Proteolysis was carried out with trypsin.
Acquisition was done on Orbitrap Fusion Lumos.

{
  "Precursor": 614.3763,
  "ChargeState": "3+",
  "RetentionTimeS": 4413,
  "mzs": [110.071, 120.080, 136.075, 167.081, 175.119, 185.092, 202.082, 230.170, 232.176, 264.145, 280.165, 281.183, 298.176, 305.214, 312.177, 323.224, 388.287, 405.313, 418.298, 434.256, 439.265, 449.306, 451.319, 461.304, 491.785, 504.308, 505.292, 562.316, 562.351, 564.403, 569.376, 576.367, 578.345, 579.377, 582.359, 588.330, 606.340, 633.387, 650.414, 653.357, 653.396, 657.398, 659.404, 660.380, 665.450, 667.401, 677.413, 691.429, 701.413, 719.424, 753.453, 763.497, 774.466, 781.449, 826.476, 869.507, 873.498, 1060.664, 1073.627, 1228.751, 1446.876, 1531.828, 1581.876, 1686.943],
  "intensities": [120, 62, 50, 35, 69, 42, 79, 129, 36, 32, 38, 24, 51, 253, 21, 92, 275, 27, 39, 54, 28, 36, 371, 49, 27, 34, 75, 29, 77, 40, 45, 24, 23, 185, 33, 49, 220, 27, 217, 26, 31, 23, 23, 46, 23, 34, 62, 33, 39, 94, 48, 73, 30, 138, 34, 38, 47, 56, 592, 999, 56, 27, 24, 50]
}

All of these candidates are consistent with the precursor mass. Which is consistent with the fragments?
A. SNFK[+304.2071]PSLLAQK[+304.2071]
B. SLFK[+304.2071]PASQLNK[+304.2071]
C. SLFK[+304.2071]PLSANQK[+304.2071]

Select A (SNFK[+304.2071]PSLLAQK[+304.2071]).

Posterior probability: 99%
Peak labels:
- F immonium, 120.080
- b2, 202.082
- int. PSL-H2O, 280.165
- int. PSL, 298.176
- cleaved tag, 305.214
- y1, 451.319
- y2-NH3, 562.351
- y2, 579.377
- y3-NH3, 633.387
- y3, 650.414
- a4, 753.453
- y4, 763.497
- b4, 781.449
- y7, 1060.664